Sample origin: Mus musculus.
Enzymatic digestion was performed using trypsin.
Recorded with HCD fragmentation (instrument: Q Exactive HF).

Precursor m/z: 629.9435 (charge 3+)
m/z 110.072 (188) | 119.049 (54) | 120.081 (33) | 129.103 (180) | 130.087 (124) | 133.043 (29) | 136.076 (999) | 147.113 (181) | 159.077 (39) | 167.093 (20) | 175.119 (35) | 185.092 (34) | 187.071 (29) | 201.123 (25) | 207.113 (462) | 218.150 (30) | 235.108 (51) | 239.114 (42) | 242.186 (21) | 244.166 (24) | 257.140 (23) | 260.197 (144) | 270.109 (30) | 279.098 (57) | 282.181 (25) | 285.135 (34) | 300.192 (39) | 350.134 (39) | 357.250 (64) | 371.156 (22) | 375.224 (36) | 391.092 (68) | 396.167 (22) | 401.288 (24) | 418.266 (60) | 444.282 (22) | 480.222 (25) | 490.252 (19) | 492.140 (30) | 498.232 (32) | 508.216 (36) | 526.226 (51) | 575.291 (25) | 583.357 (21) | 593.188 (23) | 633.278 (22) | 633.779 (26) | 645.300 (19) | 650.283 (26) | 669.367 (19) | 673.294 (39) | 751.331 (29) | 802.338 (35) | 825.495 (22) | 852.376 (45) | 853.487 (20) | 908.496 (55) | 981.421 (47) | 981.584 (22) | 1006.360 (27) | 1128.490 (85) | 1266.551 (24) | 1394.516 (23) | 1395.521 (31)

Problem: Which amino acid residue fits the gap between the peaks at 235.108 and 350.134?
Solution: Peak-to-peak difference 115.026; matches aspartate (D), residue mass 115.027.

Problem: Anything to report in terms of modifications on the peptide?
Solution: Yes, it has carbamidomethylation on C12.

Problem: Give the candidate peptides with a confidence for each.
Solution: AYDATTHFETTC[+57.0215]DDIK
Confidence: very strong, 99%

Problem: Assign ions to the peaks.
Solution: imm H at 110.072, imm F at 120.081, y(1)-H2O at 129.103, y(1)-NH3 at 130.087, imm C(cam) at 133.043, imm Y at 136.076, y(1) at 147.113, int DA-CO at 159.077, int DA at 187.071, a(2) at 207.113, b(2) at 235.108, int TH at 239.114, y(2)-H2O at 242.186, int HF-CO at 257.140, y(2) at 260.197, int YD at 279.098, int HF at 285.135, b(3) at 350.134, y(3) at 375.224, int C[+57.0215]DD at 391.092, y(4) at 490.252, int TC[+57.0215]DD at 492.140, y(10) 2+ at 633.278, y(10) 2+ iso1 at 633.779, y(5) at 650.283, y(6) at 751.331, y(7) at 852.376, y(8) at 981.421, y(9) at 1128.490